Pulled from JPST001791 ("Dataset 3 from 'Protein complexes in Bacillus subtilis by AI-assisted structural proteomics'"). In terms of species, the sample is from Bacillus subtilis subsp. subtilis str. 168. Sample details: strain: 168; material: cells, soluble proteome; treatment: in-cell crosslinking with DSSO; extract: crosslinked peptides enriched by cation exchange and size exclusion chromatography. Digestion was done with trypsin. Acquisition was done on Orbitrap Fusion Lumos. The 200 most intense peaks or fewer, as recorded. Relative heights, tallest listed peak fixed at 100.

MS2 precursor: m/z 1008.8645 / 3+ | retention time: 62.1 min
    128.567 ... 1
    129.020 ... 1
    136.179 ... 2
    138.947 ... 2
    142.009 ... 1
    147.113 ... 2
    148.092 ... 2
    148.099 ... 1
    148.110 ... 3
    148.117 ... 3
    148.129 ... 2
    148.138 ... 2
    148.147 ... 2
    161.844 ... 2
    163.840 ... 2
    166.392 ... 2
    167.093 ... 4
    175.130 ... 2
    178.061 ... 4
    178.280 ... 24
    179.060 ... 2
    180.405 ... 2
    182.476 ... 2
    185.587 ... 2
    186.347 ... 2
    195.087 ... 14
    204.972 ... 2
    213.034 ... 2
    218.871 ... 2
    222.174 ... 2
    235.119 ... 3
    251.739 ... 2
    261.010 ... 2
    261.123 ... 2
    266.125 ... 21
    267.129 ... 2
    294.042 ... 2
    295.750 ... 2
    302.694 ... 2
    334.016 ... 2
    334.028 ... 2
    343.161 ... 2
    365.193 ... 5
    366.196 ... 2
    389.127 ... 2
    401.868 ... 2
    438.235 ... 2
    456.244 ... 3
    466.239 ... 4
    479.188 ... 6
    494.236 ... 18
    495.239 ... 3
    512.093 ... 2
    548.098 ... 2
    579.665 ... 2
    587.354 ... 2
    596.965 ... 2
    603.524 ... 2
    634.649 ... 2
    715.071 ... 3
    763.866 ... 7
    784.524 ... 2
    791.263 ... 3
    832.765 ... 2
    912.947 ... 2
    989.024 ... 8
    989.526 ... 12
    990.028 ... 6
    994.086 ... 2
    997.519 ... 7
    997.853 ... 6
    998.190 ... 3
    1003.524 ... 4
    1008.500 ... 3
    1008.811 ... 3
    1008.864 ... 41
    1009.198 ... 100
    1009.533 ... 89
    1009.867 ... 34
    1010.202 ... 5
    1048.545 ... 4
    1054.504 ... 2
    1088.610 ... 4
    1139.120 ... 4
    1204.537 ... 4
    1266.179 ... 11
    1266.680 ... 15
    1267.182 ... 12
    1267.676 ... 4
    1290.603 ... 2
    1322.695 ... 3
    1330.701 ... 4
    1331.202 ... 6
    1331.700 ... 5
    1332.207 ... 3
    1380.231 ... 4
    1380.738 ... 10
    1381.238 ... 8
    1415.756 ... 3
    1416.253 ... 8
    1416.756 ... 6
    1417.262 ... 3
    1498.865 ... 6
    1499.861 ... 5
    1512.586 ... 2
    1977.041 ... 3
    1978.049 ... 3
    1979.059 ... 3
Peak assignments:
- y1+ +K, 147.113
- y10+, 1088.610
- y14+, 1498.865
- y18+, 1977.041
- y18++, 989.024
- y24++, 1266.179
- y25++ +E, 1330.701
- y26++ +V, 1380.231
- y27++ +A, 1415.756
- b2+ +GH, 195.087
- b3+ +A, 266.125
- b4+ +V, 365.193
- b5+ +E, 494.236
- b11+, 1048.545
- b15++, 763.866
- b10-H2O++, 466.239
- a2+, 167.093
- parent+++, 1008.864
- internal PSAS, 343.161
- internal PSASL, 456.244
- internal PHED, 479.188
- b3+ 13C, 267.129
- b4+ 13C, 366.196
- b5+ 13C, 495.239
- y18++ 13C, 989.526
- y18++ 13C2, 990.028
- parent+++ 13C, 1009.198
- parent+++ 13C2, 1009.533
- parent+++ 13C3, 1009.867
- y24++ 13C, 1266.680
- y24++ 13C2, 1267.182
- y24++ 13C3, 1267.676
- y25++ 13C, 1331.202
- y25++ 13C2, 1331.700
- y25++ 13C3, 1332.207
- y26++ 13C, 1380.738
- y26++ 13C2, 1381.238
- y27++ 13C, 1416.253
- y27++ 13C2, 1416.756
- y27++ 13C3, 1417.262
- y14+ 13C, 1499.861
- y18+ 13C, 1978.049
- y18+ 13C2, 1979.059
Matches:
1) GHAVEPSASLVPHEDPSLLWINSGVATLK - fairly high, 90%
PTMs: none; Elemental formula: C136H214N36O42; Cleavages seen: 8 of 28; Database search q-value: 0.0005; Protein match: Alanine--tRNA ligase (alaS, O34526); Taxon: Bacillus subtilis; Residues the ladder does not order: G1-H2, P6-V11, P12-D15, P16-L19, W20-L28